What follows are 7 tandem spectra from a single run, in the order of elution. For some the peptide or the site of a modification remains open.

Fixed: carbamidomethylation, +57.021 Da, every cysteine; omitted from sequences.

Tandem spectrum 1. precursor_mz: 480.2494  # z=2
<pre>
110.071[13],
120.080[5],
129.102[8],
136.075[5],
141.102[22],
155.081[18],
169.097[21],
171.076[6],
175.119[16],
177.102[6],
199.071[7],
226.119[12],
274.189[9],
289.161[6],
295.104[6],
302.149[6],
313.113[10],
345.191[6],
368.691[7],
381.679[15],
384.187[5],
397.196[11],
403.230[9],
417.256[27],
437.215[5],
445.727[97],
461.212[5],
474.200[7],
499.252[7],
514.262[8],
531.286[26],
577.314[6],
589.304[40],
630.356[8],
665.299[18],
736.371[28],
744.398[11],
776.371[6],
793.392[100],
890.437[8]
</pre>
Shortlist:
#1 QELQAAGSR [tentative]
#2 QSQQAKNR [speculative]
Different peptides fit this precursor.
Fragment assignments, taking the likeliest candidate: 175.119 is y1 | 589.304 is y6 | 499.252 is b4 | 302.149 is y3-NH3
Further peaks fit a co-eluting peptide: APGFGDNRK (2+, m/z 481.25): 169.097 is b2 | 226.119 is b3 | 417.256 is y3 | 736.371 is y6 | 793.392 is y7

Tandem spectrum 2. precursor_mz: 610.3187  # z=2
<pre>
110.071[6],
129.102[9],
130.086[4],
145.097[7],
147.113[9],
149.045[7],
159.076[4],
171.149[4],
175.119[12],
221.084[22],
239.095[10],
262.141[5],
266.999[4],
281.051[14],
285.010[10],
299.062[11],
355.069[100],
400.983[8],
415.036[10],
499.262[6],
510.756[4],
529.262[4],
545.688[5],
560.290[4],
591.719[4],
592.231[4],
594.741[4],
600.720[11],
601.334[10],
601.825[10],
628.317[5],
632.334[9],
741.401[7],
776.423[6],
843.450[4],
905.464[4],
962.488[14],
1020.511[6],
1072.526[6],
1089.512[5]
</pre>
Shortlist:
#1 KDDMLLVETR [tentative]
#2 LVERQQSACK picked at isotope +1 [speculative]
Different peptides fit this precursor.
Fragment assignments, taking the likeliest candidate: 175.119 is y1

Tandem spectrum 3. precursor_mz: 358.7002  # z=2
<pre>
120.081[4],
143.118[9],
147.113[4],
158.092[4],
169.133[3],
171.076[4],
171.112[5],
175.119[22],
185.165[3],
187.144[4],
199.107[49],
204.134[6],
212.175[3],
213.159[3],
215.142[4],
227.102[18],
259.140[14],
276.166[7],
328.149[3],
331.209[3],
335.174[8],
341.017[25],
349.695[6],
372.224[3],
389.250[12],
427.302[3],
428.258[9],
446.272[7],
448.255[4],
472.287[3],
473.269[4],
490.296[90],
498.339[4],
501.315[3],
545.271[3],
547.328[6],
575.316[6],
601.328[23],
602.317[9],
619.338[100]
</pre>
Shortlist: unidentified

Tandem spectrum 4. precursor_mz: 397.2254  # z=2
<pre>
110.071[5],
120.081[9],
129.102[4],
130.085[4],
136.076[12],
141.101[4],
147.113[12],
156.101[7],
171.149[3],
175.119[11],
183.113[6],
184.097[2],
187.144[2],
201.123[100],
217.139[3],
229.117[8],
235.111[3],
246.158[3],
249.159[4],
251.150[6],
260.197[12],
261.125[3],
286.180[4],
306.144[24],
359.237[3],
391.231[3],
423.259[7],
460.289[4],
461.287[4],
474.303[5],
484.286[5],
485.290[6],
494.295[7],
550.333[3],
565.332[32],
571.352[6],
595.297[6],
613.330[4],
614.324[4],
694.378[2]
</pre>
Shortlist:
#1 DIAAYIK [good]
Calculated monoisotopic mass: 792.4382 Da
Bond coverage: 5 of 6
Order taken from the database: D1-I2
Fragment assignments: 147.113 is y1 | 260.197 is y2 | 423.259 is y3 | 494.295 is y4 | 565.332 is y5 | 229.117 is b2 | 129.102 is y1-H2O | 130.085 is y1-NH3 | 201.123 is a2 | 306.144 is int(AAY) | 136.076 is imm. Y

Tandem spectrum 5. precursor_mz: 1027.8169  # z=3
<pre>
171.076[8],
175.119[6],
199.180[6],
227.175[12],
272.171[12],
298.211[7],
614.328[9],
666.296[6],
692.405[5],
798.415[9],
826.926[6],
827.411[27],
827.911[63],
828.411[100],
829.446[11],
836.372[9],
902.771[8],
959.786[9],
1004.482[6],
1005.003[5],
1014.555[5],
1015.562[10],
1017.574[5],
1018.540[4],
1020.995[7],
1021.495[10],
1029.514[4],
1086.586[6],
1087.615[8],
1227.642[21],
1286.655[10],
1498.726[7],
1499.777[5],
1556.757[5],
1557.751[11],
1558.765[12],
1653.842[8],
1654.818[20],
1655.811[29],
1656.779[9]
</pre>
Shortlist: no peptide assigned

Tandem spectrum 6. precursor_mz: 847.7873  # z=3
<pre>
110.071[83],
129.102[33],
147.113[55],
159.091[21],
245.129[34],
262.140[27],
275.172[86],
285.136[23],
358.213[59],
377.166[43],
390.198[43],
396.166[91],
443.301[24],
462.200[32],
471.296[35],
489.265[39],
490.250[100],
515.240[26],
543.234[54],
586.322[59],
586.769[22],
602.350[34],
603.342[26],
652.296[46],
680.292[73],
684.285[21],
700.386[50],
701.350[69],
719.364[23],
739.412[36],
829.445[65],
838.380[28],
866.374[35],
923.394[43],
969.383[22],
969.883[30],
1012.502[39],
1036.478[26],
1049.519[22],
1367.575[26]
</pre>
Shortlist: unassigned

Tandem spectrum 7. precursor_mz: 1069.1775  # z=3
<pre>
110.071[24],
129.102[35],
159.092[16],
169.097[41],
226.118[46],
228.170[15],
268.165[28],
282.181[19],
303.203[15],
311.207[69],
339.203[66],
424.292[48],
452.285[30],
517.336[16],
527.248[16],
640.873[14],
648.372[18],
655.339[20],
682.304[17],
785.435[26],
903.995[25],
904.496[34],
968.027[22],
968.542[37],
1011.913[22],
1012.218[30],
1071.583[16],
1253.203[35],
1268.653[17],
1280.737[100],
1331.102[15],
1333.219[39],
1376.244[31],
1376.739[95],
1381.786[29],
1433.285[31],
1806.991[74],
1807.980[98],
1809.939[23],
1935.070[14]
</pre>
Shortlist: unidentified

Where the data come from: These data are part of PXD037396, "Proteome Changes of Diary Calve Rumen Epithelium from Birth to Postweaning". The sample was taken from Bos taurus. Experimental condition: strain: Holstein; material: rumen epithelium. Protease for the digest: trypsin. Instrument: Q Exactive HF, HCD.